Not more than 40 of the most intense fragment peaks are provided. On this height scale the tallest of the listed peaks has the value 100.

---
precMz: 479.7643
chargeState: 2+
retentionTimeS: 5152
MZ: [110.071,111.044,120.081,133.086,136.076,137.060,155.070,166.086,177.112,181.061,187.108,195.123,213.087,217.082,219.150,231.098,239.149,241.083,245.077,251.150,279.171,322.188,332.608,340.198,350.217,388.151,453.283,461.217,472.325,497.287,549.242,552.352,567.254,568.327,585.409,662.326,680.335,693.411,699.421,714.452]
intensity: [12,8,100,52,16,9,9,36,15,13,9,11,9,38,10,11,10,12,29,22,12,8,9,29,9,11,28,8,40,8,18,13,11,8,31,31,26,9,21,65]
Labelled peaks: y4 at 472.325; y5 +I at 585.409; y6 +E at 714.452; b2 +DE at 245.077; a2 at 217.082
Ranked matches:
  DEEIARLL - 50%
  DEEIALRI - 40%

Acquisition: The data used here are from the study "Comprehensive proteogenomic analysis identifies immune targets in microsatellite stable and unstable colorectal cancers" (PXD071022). Derived from Homo sapiens. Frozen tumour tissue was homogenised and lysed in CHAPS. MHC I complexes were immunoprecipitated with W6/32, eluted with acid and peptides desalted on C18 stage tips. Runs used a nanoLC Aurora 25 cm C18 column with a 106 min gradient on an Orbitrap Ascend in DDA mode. The sample: material: primary tumor tissue (large intestine); clinical group: colorectal adenocarcinoma; extract: HLA class I peptides (W6/32 immunoprecipitation). Proteolytic digestion was not part of the sample preparation. Acquisition was done on Orbitrap Ascend.